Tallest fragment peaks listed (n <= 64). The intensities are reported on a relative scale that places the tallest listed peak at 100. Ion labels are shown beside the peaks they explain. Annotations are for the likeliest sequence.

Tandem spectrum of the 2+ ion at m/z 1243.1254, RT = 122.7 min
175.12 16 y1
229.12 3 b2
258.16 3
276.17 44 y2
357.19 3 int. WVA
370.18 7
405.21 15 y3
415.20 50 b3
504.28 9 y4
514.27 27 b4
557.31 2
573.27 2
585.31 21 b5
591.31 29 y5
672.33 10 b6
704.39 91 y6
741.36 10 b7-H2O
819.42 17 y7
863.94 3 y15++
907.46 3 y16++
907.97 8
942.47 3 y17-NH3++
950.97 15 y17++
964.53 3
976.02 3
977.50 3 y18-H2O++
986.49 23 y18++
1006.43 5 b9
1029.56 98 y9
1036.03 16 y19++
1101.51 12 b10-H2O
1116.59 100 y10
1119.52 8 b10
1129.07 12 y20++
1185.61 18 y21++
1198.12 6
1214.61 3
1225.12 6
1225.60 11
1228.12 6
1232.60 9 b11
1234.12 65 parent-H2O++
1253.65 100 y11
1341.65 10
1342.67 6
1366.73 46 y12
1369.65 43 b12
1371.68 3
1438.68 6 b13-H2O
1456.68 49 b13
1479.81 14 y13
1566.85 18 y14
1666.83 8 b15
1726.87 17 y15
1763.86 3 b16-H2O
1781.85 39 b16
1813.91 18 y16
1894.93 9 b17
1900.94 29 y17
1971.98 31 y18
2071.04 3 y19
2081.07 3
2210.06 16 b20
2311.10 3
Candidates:
* DLWVASSC(+57.02)SLLHSPIDLSVETR	0.99
Modified residues: carbamidomethylation on C8; Monoisotopic mass: 2484.2319 Da; Mass error: +1.8 ppm; Bonds covered: 20 of 21; Protein's organism: Escherichia coli

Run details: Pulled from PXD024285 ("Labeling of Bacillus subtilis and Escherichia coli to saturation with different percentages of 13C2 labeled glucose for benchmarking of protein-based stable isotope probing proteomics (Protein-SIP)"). Organisms in this study: Escherichia coli and Bacillus subtilis subsp. subtilis 6051-HGW. Experimental condition: strain: K12; material: cells; medium: M9 minimal medium with glucose; treatment: glucose-2-13C labeling; dose: 0% 13C2 glucose (natural abundance). Enzymatic digestion was performed using trypsin. Which instrument and fragmentation? Q Exactive Plus and HCD.